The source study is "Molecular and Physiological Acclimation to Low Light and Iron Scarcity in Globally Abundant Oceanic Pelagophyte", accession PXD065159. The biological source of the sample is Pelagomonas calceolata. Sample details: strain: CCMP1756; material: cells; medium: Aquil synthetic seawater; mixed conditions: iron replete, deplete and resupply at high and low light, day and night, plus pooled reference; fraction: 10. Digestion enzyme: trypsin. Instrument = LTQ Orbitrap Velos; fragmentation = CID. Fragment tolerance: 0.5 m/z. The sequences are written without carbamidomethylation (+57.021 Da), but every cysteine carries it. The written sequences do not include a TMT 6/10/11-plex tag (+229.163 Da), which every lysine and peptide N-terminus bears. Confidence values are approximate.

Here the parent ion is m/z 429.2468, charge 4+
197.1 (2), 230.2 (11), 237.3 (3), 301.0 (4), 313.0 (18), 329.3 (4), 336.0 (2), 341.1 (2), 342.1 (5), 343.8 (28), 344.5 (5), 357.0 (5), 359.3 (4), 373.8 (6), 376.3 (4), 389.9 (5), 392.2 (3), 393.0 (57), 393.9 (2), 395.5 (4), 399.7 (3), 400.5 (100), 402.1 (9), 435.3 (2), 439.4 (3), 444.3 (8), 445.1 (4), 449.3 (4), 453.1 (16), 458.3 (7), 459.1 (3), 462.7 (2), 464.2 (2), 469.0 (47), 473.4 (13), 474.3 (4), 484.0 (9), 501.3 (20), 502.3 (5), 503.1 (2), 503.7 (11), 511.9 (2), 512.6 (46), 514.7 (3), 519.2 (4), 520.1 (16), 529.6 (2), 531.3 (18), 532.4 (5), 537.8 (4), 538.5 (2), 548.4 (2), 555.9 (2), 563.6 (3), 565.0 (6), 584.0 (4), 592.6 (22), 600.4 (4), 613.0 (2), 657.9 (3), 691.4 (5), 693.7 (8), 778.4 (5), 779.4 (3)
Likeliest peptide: VAMCSHLGRPK [secure]
Mods: only the fixed ones; Molecular formula: C68[13C]8H130N20[15N]2O18S2; Monoisotopic mass: 1712.9584 Da; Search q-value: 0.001; Protein match: Phosphoglycerate kinase (PCAL00307_LOCUS12617, A0A7S4E910); Location: 87-97; Stretches of unproven order: G8-R9
Fragment assignments:
197.1 2 ?
230.2 11 ?
237.3 3 ?
301.0 4 ?
313.0 18 y6+++
329.3 4 b1
336.0 2 ?
341.1 2 ?
342.1 5 ?
343.8 28 y4++
344.5 5 ?
357.0 5 ?
359.3 4 y1-NH3
373.8 6 ?
376.3 4 y1
389.9 5 ?
392.2 3 ?
393.0 57 ?
393.9 2 ?
395.5 4 ?
399.7 3 ?
400.5 100 y5++
402.1 9 ?
435.3 2 ?
439.4 3 ?
444.3 8 ?
445.1 4 ?
449.3 4 ?
453.1 16 ?
458.3 7 ?
459.1 3 ?
462.7 2 ?
464.2 2 ?
469.0 47 y6++
473.4 13 y2
474.3 4 y2 iso1
484.0 9 ?
501.3 20 ?
502.3 5 ?
503.1 2 ?
503.7 11 ?
511.9 2 ?
512.6 46 y7++
514.7 3 ?
519.2 4 ?
520.1 16 ?
529.6 2 ?
531.3 18 b3
532.4 5 b3 iso1
537.8 4 ?
538.5 2 ?
548.4 2 ?
555.9 2 ?
563.6 3 ?
565.0 6 ?
584.0 4 ?
592.6 22 y8++
600.4 4 ?
613.0 2 ?
657.9 3 y9++
691.4 5 b4
693.7 8 y10++
778.4 5 b5
779.4 3 b5 iso1